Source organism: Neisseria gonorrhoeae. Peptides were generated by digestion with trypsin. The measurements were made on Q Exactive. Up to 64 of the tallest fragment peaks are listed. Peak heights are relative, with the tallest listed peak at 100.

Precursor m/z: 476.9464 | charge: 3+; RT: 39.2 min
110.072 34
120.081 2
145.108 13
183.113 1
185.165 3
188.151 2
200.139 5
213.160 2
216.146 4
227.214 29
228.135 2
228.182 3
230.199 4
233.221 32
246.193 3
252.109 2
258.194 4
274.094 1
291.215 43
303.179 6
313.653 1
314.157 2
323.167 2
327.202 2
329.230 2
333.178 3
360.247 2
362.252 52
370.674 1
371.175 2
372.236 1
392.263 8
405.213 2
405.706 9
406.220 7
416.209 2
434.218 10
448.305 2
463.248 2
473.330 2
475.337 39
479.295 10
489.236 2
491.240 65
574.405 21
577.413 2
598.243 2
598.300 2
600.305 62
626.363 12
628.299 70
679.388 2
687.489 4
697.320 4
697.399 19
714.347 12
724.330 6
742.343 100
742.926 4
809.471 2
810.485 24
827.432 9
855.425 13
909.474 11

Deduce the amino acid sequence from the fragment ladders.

A neutral mass of 1427.817 Da follows from the precursor at m/z 476.9464 with charge 3+.

Take water plus a proton (19.018) as the start and read the y series from the C-terminus:
y1 291.215: +272.197 = K(+144.10)
y2 362.252: +71.037 = A
y3 475.337: +113.085 = L/I
y4 574.405: +99.068 = V
y5 687.489: +113.084 = L/I
Subtract the last y ion from the whole peptide (MH+): 741.34 = a stretch that the mass alone does not identify

b ions read from the N-terminal end; the starting point is a proton (1.007):
b1 216.146: +215.139 = A with the terminal +144.10
b2 303.179: +87.033 = S
b3 434.218: +131.039 = M
b4 491.240: +57.022 = G
b5 628.299: +137.059 = H
b6 742.343: +114.044 = N
b7 855.425: +113.082 = L/I

The peptide matched here is [+144.1021]-ASMGHNLVIAK[+144.1021]; its mass is calculated as 1427.816 Da. These steps cannot tell L from I.

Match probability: 99%
Explained peaks:
Imm-H 110.072
tag ion 145.108
LV-CO internal 185.165
a1 188.151
NL-CO internal 200.139
LV internal 213.160
b1 216.146
NL internal 228.135
HN internal 252.109
y1 291.215
b2 303.179
NLV internal 327.202
y2 362.252
a3 406.220
b3-H2O 416.209
b3 434.218
a4 463.248
y3 475.337
b4 491.240
y4 574.405
a5 600.305
b5 628.299
y5 687.489
a6 714.347
b6-H2O 724.330
b6 742.343
a7 827.432
b7 855.425